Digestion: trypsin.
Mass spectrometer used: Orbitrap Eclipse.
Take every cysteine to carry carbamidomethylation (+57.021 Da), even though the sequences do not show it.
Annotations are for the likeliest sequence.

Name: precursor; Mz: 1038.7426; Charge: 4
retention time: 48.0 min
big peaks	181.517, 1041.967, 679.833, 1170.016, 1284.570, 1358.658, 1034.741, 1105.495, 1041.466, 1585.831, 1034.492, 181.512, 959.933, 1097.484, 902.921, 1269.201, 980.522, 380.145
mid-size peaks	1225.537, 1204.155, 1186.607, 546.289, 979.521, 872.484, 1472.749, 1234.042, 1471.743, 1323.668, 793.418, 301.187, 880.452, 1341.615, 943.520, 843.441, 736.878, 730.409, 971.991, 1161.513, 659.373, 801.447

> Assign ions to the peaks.
301.187 [y3] | 546.289 [y6] | 659.373 [y7] | 730.409 [y8] | 801.447 [y9] | 872.484 [y10] | 943.520 [y11] | 1186.607 [y13] | 1323.668 [y14] | 959.933 [y19^2+] | 1041.466 [y20^2+] | 1105.495 [y21^2+] | 1170.016 [y22^2+] | 1234.042 [y23^2+] | 1284.570 [y24^2+] | 880.452 [b9] | 979.521 [b10] | 1358.658 [b13] | 679.833 [b13^2+] | 1471.743 [b14] | 843.441 [b16^2+] | 971.991 [b18^2+] | 1161.513 [y22-NH3^2+] | 1225.537 [y23-NH3^2+] | 1034.492 [precursor-NH3^4+] | 380.145 [int(TYD)] | 980.522 [b10 M+1] | 1034.741 [precursor-NH3^4+ M+1] | 1041.967 [y20^2+ M+1] | 1472.749 [b14 M+1]

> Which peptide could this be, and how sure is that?
VSSAIHGLDVTYDLLTQEQYDDYMAHDQAAAALGSTGPK [confident, 99%]

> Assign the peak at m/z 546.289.
The peak at m/z 546.289 is assigned to y6, which represents the last 6 residues (GSTGPK), charge 1+.

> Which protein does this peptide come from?
Deleted in lung and esophageal cancer protein 1 Ig-like domain-containing protein (CHLRE_06g296850v5, A0A2K3DQM4), residues 1221 to 1259.